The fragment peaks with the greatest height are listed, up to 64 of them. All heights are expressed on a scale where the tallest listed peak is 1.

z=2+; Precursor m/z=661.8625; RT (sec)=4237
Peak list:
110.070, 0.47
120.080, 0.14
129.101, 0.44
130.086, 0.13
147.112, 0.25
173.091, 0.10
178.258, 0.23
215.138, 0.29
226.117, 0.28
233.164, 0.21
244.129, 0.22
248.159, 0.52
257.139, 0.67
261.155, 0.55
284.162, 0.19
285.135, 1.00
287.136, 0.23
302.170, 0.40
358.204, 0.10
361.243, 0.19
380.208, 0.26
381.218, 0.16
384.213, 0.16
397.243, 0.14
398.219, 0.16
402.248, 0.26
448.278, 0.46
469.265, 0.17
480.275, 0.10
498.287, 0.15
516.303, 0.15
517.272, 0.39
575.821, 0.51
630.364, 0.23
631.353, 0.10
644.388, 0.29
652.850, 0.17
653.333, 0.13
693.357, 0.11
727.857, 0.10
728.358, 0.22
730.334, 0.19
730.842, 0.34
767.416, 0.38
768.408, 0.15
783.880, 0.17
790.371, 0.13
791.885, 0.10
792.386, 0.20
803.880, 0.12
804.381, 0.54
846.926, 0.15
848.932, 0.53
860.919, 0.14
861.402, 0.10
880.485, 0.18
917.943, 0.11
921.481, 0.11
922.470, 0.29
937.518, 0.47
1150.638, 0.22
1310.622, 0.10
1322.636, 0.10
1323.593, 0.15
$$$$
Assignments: 110.070 is imm H; 173.091 is b2; 287.136 is b4; 384.213 is y6++; 402.248 is y3; 469.265 is y8++; 517.272 is y4; 575.821 is y11++; 630.364 is y5; 652.850 is prec-H2O++; 693.357 is b8; 767.416 is y6; 880.485 is y7; 921.481 is b10; 937.518 is y8; 1150.638 is y11
Interpretation: TAGGVGLHIN(+0.98)NIR (firm, 99%)
Molecular formula: C56H95N19O18
Theoretical neutral mass: 1321.7102 Da
Precursor error: +0.2 ppm
Share of listed intensity explained: 26%
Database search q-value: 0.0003
Order taken from the database: T1-A2, N11-R13

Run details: Sample details: organism: Saccharomyces cerevisiae. Protease: trypsin. MS/MS fragmentation: HCD.